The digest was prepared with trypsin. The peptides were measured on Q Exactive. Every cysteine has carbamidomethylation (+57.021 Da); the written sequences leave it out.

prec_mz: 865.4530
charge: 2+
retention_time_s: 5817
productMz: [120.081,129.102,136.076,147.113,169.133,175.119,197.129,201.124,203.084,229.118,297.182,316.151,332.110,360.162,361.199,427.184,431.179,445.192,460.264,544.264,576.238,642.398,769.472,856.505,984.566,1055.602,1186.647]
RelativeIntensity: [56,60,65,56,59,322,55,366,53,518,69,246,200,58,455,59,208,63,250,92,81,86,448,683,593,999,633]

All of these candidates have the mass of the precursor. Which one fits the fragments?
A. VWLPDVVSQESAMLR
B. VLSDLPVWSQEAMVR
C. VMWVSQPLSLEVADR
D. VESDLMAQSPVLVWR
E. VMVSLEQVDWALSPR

Best fit: D
Compare the matched b and y ions: 1 for A, 1 for B, 1 for C, 12 for D and 1 for E.

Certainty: 0.99
Interpreted peaks: 169.133: int. PV-CO, 175.119: y1, 197.129: int. PV, 201.124: a2, 203.084: int. MA, 229.118: b2, 316.151: b3, 332.110: int. ESD, 360.162: int. DLM, 361.199: y2, 431.179: b4, 445.192: int. ESDL, 460.264: y3, 544.264: b5, 769.472: y6, 856.505: y7, 984.566: y8, 1055.602: y9, 1186.647: y10